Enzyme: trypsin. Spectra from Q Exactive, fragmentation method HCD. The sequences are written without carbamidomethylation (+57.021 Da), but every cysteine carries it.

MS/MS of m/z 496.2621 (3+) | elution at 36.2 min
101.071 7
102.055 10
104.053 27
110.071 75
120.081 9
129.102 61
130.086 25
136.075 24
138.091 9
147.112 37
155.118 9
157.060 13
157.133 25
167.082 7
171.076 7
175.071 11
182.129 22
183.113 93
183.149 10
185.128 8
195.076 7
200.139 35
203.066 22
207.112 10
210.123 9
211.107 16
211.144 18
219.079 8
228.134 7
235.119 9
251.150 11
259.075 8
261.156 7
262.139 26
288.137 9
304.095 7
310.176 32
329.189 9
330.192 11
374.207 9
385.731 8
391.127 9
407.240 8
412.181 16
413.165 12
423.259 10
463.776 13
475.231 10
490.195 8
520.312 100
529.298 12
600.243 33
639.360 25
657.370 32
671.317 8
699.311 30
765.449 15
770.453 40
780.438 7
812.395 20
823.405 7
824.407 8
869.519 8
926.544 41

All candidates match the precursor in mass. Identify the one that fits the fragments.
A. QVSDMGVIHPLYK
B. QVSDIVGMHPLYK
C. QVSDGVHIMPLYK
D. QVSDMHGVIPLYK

It's A: QVSDMGVIHPLYK.

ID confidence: near certain
Annotation: 147.11 y1 | 310.18 y2 | 423.26 y3 | 520.31 y4 | 657.37 y5 | 329.19 y5++ | 770.45 y6 | 385.73 y6++ | 869.52 y7 | 926.54 y8 | 463.78 y8++ | 529.30 y9++ | 228.13 b2 | 129.10 y1-H2O | 130.09 y1-NH3 | 210.12 b2-H2O | 211.11 b2-NH3 | 412.18 b4-H2O | 413.17 b4-NH3 | 600.24 b6-H2O | 699.31 b7-H2O | 812.40 b8-H2O | 475.23 b9-H2O++ | 101.07 a1 | 200.14 a2 | 175.07 internal SD-CO | 183.15 internal PL-CO | 203.07 internal SD | 211.14 internal PL | 235.12 internal HP | 251.15 internal IH | 288.14 internal MGV | 304.10 internal DMG | 374.21 internal PLY | 391.13 internal SDMG | 407.24 internal GVIH | 104.05 M immonium | 110.07 H immonium | 136.08 Y immonium